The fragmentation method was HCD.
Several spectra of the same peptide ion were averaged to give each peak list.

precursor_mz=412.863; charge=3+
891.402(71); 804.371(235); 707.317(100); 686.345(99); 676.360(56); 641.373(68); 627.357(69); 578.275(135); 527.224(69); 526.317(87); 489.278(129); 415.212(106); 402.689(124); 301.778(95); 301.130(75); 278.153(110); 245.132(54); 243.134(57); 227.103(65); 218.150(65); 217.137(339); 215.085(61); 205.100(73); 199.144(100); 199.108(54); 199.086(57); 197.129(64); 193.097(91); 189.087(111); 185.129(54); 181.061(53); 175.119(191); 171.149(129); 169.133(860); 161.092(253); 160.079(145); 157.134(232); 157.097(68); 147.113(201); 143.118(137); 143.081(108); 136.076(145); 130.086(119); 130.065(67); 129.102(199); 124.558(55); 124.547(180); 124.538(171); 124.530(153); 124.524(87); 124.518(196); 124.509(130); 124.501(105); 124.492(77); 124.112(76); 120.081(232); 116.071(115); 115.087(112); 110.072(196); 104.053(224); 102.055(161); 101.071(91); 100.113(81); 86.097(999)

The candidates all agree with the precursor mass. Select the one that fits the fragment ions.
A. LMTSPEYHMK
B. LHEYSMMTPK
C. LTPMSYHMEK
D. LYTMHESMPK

Option A. b and y ions matched in the spectrum: 9 for A, 1 for B, 2 for C and 1 for D.

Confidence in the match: 99%
Explained peaks: L/I immonium 86.097, E immonium 102.055, M immonium 104.053, H immonium 110.072, y1-H2O 129.102, y1-NH3 130.086, Y immonium 136.076, y1 147.113, a2 217.137, b2 245.132, y2 278.153, y6++ 402.689, y3 415.212, int PEYH 527.224, y4 578.275, y5 707.317, y6 804.371, y7 891.402